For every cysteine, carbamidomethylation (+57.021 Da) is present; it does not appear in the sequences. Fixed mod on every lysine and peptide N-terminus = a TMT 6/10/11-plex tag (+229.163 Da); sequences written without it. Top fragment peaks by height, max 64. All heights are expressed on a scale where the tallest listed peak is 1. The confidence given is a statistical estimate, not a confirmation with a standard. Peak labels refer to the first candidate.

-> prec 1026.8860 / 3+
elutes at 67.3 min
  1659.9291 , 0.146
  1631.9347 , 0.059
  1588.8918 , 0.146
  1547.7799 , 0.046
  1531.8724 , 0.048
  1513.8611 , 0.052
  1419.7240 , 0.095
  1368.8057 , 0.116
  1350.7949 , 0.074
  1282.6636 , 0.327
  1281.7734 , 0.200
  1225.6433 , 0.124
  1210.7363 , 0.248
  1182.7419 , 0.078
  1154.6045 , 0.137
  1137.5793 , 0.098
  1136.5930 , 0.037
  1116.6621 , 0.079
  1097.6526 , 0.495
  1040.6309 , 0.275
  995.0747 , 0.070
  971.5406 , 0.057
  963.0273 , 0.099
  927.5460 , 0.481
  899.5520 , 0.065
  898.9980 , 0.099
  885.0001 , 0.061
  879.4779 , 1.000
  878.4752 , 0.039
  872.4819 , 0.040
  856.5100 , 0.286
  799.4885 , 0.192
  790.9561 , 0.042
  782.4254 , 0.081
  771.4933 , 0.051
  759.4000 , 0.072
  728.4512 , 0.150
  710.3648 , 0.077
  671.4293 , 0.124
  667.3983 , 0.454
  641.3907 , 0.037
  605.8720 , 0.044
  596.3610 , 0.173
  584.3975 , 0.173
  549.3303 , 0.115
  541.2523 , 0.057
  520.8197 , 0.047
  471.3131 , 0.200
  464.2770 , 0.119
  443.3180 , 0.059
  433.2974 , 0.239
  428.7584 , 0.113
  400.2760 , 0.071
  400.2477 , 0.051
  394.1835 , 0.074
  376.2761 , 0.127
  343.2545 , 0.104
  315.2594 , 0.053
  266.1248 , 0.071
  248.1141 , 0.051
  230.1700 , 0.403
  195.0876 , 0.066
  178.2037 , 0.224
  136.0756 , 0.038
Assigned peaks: Y immonium at 136.0756, internal-HG at 195.0876, intact tag at 230.1700, internal-GAH at 266.1248, a1 at 315.2594, b1 at 343.2545, y1 at 376.2761, internal-HGAQ at 394.1835, b2 at 400.2760, y2 at 433.2974, a3 at 443.3180, b3 at 471.3131, b4 at 584.3975, y3 at 596.3610, y4 at 667.3983, b5 at 671.4293, y11++ at 710.3648, b6 at 728.4512, a7 at 771.4933, y5 at 782.4254, b7 at 799.4885, b8 at 856.5100, y6 at 879.4779, b18++ at 898.9980, a9 at 899.5520, b9 at 927.5460, b20++ at 963.0273, b10 at 1040.6309, b11 at 1097.6526, y8-H2O at 1136.5930, y8-NH3 at 1137.5793, y8 at 1154.6045, a12 at 1182.7419, b12 at 1210.7363, y9 at 1225.6433, b13 at 1281.7734, y10 at 1282.6636, b14-H2O at 1350.7949, b14 at 1368.8057, y11 at 1419.7240, b15-H2O at 1513.8611, b15 at 1531.8724, y13 at 1547.7799, b16 at 1588.8918, a17 at 1631.9347, b17 at 1659.9291
Call: LGALSGAGALGLASYGAHGAQFPDAYGK (confidence 0.99)
Mods: only the fixed ones; Formula: C134[13C]8H218N34[15N]2O40; Precursor error: +0.7 ppm; Explained intensity: 86%; Source protein: Transmembrane protein 256 (Tmem256, Q5F285); Protein positions: 11-38; Order not fixed by the main ion series: Q21-F22

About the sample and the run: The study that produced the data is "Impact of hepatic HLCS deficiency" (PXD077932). Organism(s): Mus musculus. Recorded for this sample: run type: fraction series; material: liver; genotype: Hlcs floxed; time: 24 h fasted; tmt mix: eGFP-injected control and iCre-injected Hlcs liver knockout; fraction: 12. Proteins were proteolysed with trypsin. The fragmentation method was HCD, and the measurements were made on Orbitrap Fusion Lumos.